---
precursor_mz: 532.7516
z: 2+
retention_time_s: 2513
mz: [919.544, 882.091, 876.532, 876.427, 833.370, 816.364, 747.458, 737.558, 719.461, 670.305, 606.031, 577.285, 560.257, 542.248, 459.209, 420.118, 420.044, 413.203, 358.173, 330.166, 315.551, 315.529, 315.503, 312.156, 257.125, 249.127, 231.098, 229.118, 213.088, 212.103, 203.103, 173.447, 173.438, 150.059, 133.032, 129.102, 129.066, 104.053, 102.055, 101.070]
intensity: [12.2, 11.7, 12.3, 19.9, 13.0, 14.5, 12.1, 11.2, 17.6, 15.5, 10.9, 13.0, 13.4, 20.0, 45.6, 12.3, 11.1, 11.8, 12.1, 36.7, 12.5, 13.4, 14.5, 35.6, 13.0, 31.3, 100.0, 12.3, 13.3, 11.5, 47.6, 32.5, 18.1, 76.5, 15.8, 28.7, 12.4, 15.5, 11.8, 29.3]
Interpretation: TEVETQQVM
Confidence in the match: 0.99
Other candidates: -
Chemical formula: C43H73N11O18S
Monoisotopic mass: 1063.4856 Da
Precursor mass error: +2.9 ppm
Intensity explained: 61%
Cleavages seen: 6 of 8
Protein's organism: Homo sapiens
Observed mass: 1063.489 Da
Identified fragments: 150.059 is y1+ | 249.127 is y2+ | 231.098 is b2+ | 330.166 is b3+ | 459.209 is b4+ | 560.257 is b5+ | 213.088 is b2-H2O+ | 312.156 is b3-H2O+ | 542.248 is b5-H2O+ | 670.305 is b6-H2O+ | 203.103 is a2+ | 229.118 is internal EV | 257.125 is internal QQ | 358.173 is internal TQQ | 101.070 is immonium Q | 102.055 is immonium E | 104.053 is immonium M

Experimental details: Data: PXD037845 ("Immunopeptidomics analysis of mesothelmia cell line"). Sample origin: Homo sapiens. Cryomilled cells lysed in IGEPAL buffer; HLA-I complexes captured with W6/32 antibody, eluted with 10% acetic acid, RP-HPLC fractionated into 48 fractions concatenated to 10; nanoLC C18 Orbitrap Fusion DDA, HCD, no enzyme. Sample preparation did not include digestion with a protease. The spectra were recorded on Orbitrap Fusion.